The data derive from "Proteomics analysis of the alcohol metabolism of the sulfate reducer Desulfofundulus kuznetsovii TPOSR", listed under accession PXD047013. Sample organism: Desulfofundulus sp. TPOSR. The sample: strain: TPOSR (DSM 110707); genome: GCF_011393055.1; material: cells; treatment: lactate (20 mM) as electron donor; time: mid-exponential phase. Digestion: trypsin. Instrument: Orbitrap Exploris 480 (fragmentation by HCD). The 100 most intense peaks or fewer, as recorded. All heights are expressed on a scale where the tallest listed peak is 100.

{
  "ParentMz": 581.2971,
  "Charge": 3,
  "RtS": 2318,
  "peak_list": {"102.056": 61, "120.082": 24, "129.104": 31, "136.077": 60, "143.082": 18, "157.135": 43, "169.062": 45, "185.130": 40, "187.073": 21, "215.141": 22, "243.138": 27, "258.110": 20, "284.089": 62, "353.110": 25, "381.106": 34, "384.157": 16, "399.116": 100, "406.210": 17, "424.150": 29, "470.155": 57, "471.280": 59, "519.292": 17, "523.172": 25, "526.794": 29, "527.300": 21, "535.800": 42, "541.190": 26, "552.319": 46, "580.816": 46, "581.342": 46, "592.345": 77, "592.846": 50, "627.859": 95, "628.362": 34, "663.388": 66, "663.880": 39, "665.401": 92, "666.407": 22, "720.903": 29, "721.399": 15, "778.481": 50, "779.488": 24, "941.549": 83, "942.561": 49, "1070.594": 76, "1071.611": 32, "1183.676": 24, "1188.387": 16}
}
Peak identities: [(552.319, "y4"), (665.401, "y5"), (778.481, "y6"), (941.549, "y7"), (471.280, "y7(2+)"), (1070.594, "y8"), (535.800, "y8(2+)"), (1183.676, "y9"), (592.345, "y9(2+)"), (627.859, "y10(2+)"), (663.388, "y11(2+)"), (720.903, "y12(2+)"), (187.073, "b2"), (129.104, "y1-18"), (526.794, "y8-18(2+)"), (169.062, "b2-18"), (284.089, "b3-18"), (399.116, "b4-18"), (470.155, "b5-18"), (541.190, "b6-18"), (102.056, "a1"), (143.082, "internal AA"), (157.135, "internal AL-28"), (185.130, "internal AL"), (215.141, "internal LE-28"), (243.138, "internal LE"), (258.110, "internal DAA"), (406.210, "internal NKY"), (519.292, "internal INKY"), (136.077, "imm(Y)"), (527.300, "y8-18(2+)+i"), (592.846, "y9(2+)+i"), (628.362, "y10(2+)+i"), (666.407, "y5+i"), (721.399, "y12(2+)+i"), (779.488, "y6+i"), (942.561, "y7+i")]
Candidate: EGDDAALEYLINKYK
Confidence: 99%
PTMs: none
Matched intensity: 83%
Protein: RNA polymerase, sigma 30 subunit, SigH (SAMN02745219_01614, A0A1M6G3L6)
Neutral mass: 1740.869 Da